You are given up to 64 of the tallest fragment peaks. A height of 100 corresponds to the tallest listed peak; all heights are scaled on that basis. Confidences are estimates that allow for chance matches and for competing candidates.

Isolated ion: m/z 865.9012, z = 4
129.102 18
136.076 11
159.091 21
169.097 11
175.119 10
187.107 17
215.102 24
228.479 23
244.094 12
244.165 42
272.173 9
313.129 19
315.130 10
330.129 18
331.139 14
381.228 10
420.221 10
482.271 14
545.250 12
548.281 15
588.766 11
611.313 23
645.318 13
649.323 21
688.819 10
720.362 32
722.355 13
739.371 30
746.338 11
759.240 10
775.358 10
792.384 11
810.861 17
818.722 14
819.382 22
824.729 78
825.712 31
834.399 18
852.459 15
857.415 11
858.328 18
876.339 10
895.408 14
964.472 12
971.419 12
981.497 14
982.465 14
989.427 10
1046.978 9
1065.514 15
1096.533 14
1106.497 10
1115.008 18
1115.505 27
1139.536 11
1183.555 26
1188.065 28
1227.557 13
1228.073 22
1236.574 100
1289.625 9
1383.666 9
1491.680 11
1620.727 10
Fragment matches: 244.165 (y2), 381.228 (y3), 482.271 (y4), 611.313 (y5), 739.371 (y6), 852.459 (y7), 981.497 (y8), 1096.533 (y9), 1183.555 (y10), 1383.666 (y12), 982.465 (y17^2), 1188.065 (y21^2), 792.384 (y21^3), 1236.574 (y22^2), 824.729 (y22^3), 215.102 (b2), 330.129 (b3), 876.339 (b8), 989.427 (b9), 1139.536 (b21^2), 129.102 (y1-H2O), 722.355 (y6-NH3), 964.472 (y8-NH3), 1227.557 (y22-H2O^2), 1228.073 (y22-NH3^2), 858.328 (b8-H2O), 971.419 (b9-H2O), 187.107 (a2), 313.129 (int. GSW-H2O), 315.130 (int. GQE), 331.139 (int. GSW), 159.091 (Imm-W)
Proposed peptide: VDDSEGSWIPPGEKEHGQESLSDELQETHPK
ID confidence: 99%
Protein's organism: Homo sapiens
Observed mass: 3459.576 Da
Order not shown by the fragments: V1-D2, S4-W8, P11-K14, E15-E19, S20-L21, P30-K31

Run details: This sample is of Homo sapiens origin. Sample details: strain: HEK-293T; material: nuclear extract; extract: mNeonGreen-Trap immunoprecipitation. enzyme=trypsin. MS instrument: Orbitrap Exploris 480 | fragmentation: HCD.